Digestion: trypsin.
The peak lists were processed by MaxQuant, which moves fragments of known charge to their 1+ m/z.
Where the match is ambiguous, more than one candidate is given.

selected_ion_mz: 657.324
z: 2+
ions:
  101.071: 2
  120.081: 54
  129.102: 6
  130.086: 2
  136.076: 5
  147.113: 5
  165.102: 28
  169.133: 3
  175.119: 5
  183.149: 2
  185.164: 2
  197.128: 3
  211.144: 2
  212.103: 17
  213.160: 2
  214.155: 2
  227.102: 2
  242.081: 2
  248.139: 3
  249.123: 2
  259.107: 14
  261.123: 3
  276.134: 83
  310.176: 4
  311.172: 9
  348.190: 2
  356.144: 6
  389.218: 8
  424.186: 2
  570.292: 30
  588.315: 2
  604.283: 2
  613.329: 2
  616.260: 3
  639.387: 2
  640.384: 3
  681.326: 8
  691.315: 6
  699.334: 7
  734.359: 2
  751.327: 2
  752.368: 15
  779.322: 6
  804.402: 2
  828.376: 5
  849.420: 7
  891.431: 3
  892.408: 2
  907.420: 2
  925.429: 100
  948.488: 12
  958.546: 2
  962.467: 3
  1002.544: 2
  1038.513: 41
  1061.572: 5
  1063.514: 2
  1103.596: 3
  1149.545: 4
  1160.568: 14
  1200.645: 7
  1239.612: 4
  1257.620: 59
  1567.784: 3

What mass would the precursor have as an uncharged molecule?
Computed: 1312.633 Da. Method: (m/z − 1.00728) × 2.

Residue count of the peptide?
10 residues long.

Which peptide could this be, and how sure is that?
FQLPEEPYYK
Conf.: 99%
Other contenders: none

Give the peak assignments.
imm Q = 101.071, imm F = 120.081, y1-18 = 129.102, y1-17 = 130.086, imm Y = 136.076, y1 = 147.113, LP-28 internal = 183.149, LP internal = 211.144, PE internal = 227.102, a2 = 248.139, b2-17 = 259.107, PY internal = 261.123, b2 = 276.134, y2 = 310.176, PEE internal = 356.144, b3 = 389.218, PYY internal = 424.186, y4 = 570.292, PEEPY internal = 616.260, y5-18 = 681.326, y5 = 699.334, PEEPYY internal = 779.322, y6 = 828.376, y7-18 = 907.420, y7 = 925.429, y8 = 1038.513

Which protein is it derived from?
Uncharacterized protein LOC104226727 (LOC104226727, A0A1U7WS65, Nicotiana sylvestris), residues 659 to 668; the same sequence is also encoded elsewhere (other genes: 1).

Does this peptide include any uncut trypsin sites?
It has none.

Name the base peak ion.
The peak at m/z 925.429 is the ion y7, which here means the last 7 residues (PEEPYYK), charge 1+.